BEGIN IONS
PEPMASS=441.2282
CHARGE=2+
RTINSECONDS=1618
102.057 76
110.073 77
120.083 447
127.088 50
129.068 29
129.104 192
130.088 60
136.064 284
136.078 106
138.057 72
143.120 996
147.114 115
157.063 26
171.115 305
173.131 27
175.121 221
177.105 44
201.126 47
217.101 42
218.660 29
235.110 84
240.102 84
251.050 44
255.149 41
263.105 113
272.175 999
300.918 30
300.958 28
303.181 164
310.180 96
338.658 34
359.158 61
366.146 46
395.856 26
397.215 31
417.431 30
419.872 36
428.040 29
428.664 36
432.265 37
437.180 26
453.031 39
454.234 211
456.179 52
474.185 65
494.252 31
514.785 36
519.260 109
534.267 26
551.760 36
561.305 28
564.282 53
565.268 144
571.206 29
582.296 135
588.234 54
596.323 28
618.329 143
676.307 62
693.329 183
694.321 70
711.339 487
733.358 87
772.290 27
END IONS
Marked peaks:
147.114,y1
310.180,y2
397.215,y3
454.234,y4
582.296,y5
711.339,y6
171.115,b2
129.104,y1-18
130.088,y1-17
564.282,y5-18
565.268,y5-17
693.329,y6-18
143.120,a2
102.057,immonium E
136.078,immonium Y
Best match: GLEQGSYK (confidence 99%)
Mods: none; Calculated mass: 880.4290 Da; Error: +14.5 ppm; Share of listed intensity explained: 43%; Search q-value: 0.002; Order not fixed by the main ion series: G1-L2

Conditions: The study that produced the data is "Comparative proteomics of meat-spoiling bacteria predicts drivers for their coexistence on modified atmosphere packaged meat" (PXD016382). Recorded for this sample: material: bacterial cells; medium: meat simulation medium; time: exponential growth phase. The protease here was trypsin. MS instrument: Q Exactive HF-X | fragmentation: HCD.